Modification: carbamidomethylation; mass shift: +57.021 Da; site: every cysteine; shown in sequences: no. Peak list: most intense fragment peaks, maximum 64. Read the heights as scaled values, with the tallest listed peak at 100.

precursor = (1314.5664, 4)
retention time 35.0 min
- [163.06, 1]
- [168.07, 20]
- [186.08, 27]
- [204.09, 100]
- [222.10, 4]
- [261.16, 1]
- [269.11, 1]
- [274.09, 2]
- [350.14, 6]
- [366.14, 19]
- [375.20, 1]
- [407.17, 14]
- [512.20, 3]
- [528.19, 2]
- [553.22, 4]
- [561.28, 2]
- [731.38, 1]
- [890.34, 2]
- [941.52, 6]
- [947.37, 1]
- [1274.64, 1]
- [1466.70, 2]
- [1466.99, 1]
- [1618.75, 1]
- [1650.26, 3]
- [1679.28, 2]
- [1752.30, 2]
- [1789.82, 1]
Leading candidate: unknown
Precursor neutral mass: 5254.236 Da

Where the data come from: Proteolytic enzyme: trypsin. The data were collected using HCD fragmentation.